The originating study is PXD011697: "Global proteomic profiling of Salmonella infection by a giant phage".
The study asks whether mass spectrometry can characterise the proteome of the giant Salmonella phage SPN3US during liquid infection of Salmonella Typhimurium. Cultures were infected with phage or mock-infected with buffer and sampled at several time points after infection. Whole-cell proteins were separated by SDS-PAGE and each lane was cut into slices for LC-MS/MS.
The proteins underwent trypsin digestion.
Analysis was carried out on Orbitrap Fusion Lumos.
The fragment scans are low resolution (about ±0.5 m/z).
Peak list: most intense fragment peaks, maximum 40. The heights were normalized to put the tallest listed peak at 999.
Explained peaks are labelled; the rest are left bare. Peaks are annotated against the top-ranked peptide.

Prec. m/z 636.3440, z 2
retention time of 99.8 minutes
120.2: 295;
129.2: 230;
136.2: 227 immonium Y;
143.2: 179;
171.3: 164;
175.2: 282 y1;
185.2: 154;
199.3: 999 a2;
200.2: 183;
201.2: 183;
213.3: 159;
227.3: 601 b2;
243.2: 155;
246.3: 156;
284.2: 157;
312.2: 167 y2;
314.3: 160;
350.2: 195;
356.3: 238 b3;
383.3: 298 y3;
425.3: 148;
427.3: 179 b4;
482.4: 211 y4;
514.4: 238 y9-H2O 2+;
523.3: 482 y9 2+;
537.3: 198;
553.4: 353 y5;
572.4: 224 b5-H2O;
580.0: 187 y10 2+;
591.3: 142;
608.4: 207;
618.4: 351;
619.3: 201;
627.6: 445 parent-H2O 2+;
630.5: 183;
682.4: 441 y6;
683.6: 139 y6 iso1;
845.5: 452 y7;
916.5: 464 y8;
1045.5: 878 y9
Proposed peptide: LIEAYEAVAHR
How sure: 90%
Other possibilities: none
Mods: none | Elemental formula: C57H90N16O17 | Theoretical neutral mass: 1270.6670 Da | Mass error: +5.1 ppm | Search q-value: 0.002 | Precursor neutral mass: 1270.673 Da | Residues whose order the peaks leave open: none